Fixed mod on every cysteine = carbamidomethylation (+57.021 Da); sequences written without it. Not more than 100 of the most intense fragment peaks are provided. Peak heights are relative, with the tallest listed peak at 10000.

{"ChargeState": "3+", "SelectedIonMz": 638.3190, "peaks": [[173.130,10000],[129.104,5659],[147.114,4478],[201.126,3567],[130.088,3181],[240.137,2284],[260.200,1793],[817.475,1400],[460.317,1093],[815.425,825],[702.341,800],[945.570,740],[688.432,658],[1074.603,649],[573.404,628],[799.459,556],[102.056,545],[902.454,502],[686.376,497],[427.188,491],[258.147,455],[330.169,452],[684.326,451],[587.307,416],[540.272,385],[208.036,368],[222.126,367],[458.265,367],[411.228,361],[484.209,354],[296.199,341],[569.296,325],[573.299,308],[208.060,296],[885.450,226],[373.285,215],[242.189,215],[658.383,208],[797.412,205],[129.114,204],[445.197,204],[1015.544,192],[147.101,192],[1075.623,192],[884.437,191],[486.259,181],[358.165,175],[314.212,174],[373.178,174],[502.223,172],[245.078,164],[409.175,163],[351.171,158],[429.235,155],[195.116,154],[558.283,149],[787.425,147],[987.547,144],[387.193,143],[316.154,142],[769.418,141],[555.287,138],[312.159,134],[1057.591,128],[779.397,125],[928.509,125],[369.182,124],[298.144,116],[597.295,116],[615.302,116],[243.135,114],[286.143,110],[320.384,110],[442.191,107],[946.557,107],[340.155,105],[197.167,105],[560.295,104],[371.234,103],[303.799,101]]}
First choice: KIEN[+0.9840]SIIY[+79.9663]LNAEPSLK
Probability: 0.75
Close rivals: KIEN[+0.9840]SIIYLNAEPS[+79.9663]LK 0.25
Explained peaks for the leading candidate:
mz,ion
147.114,y1
260.200,y2
242.189,b2
371.234,b3
486.259,b4
573.299,b5
686.376,b6
799.459,b7
129.104,y1-18
130.088,y1-17
884.437,y15-17^2+
555.287,b5-18
569.296,b9-18^2+
458.265,a4
658.383,a6
296.199,internal-SII-18
298.144,internal-AEP
314.212,internal-SII
316.154,internal-N[+0.9840]SI
340.155,internal-IEN[+0.9840]-18
358.165,internal-IEN[+0.9840]
429.235,internal-N[+0.9840]SII
445.197,internal-IEN[+0.9840]S
102.056,imm. E

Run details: The analysed material came from Borreliella burgdorferi. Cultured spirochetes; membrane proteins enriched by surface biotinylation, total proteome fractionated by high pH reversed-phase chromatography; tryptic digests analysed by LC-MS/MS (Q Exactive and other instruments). Experimental condition: strain: B31; time: stationary phase; method: Q Exactive.